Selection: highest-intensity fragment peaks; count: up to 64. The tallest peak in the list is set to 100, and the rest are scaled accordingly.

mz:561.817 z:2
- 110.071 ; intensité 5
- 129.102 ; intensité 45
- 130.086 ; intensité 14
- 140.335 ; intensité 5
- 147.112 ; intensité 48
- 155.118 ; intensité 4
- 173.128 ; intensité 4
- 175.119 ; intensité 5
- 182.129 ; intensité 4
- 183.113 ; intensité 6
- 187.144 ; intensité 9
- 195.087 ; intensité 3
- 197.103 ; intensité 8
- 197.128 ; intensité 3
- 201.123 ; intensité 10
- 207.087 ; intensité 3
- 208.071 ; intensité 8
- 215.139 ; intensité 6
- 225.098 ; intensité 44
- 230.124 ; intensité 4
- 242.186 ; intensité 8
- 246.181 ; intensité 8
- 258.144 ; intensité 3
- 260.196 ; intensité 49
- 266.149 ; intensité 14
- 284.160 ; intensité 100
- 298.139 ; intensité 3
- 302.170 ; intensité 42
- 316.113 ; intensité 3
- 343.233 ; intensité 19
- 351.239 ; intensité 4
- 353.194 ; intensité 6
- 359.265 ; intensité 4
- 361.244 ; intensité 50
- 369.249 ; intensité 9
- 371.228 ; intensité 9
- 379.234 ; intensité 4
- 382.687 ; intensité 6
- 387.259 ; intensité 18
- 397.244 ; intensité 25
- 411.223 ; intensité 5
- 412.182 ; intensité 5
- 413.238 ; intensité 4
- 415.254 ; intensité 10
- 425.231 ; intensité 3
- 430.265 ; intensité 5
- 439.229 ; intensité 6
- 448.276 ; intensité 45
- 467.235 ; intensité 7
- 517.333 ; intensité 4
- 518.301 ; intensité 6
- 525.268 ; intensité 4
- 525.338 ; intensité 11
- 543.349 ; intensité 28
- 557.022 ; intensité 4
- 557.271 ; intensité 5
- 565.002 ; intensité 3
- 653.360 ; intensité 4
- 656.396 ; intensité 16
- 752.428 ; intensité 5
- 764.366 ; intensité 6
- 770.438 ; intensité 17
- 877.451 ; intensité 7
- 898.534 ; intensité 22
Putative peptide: SHKNPAEIVK [99%]
Calculated monoisotopic mass: 1121.6193 Da | Backbone bonds with an ion: 7 of 9 | Protein's organism: Homo sapiens | Measured neutral mass: 1121.619 Da | Stretches of unproven order: P5-E7
Ions assigned:
- 110.071 ; intensité 5 (H immonium)
- 129.102 ; intensité 45 (y1-H2O)
- 130.086 ; intensité 14 (y1-NH3)
- 140.335 ; intensité 5 (?)
- 147.112 ; intensité 48 (y1)
- 155.118 ; intensité 4 (?)
- 173.128 ; intensité 4 (?)
- 175.119 ; intensité 5 (?)
- 182.129 ; intensité 4 (?)
- 183.113 ; intensité 6 (?)
- 187.144 ; intensité 9 (?)
- 195.087 ; intensité 3 (?)
- 197.103 ; intensité 8 (a2)
- 197.128 ; intensité 3 (?)
- 201.123 ; intensité 10 (?)
- 207.087 ; intensité 3 (b2-H2O)
- 208.071 ; intensité 8 (?)
- 215.139 ; intensité 6 (?)
- 225.098 ; intensité 44 (b2)
- 230.124 ; intensité 4 (?)
- 242.186 ; intensité 8 (?)
- 246.181 ; intensité 8 (y2)
- 258.144 ; intensité 3 (?)
- 260.196 ; intensité 49 (?)
- 266.149 ; intensité 14 (?)
- 284.160 ; intensité 100 (?)
- 298.139 ; intensité 3 (internal PAE)
- 302.170 ; intensité 42 (?)
- 316.113 ; intensité 3 (?)
- 343.233 ; intensité 19 (?)
- 351.239 ; intensité 4 (?)
- 353.194 ; intensité 6 (b3)
- 359.265 ; intensité 4 (y3)
- 361.244 ; intensité 50 (?)
- 369.249 ; intensité 9 (?)
- 371.228 ; intensité 9 (?)
- 379.234 ; intensité 4 (?)
- 382.687 ; intensité 6 (b7^2)
- 387.259 ; intensité 18 (?)
- 397.244 ; intensité 25 (?)
- 411.223 ; intensité 5 (internal PAEI)
- 412.182 ; intensité 5 (internal NPAE)
- 413.238 ; intensité 4 (internal AEIV)
- 415.254 ; intensité 10 (?)
- 425.231 ; intensité 3 (?)
- 430.265 ; intensité 5 (?)
- 439.229 ; intensité 6 (b8^2)
- 448.276 ; intensité 45 (?)
- 467.235 ; intensité 7 (b4)
- 517.333 ; intensité 4 (?)
- 518.301 ; intensité 6 (y9^2)
- 525.268 ; intensité 4 (?)
- 525.338 ; intensité 11 (?)
- 543.349 ; intensité 28 (?)
- 557.022 ; intensité 4 (?)
- 557.271 ; intensité 5 (?)
- 565.002 ; intensité 3 (?)
- 653.360 ; intensité 4 (?)
- 656.396 ; intensité 16 (y6)
- 752.428 ; intensité 5 (y7-H2O)
- 764.366 ; intensité 6 (b7)
- 770.438 ; intensité 17 (y7)
- 877.451 ; intensité 7 (b8)
- 898.534 ; intensité 22 (y8)

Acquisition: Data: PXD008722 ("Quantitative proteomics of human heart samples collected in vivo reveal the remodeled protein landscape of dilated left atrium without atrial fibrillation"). organism=Homo sapiens. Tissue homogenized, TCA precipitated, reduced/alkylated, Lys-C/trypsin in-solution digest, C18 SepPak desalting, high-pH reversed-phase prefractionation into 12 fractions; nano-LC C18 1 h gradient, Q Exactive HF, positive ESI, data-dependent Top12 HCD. Sample details: material: right atrium biopsy; clinical group: mitral valve regurgitation; fraction: 11. Proteolysis: trypsin. Fragmentation: HCD.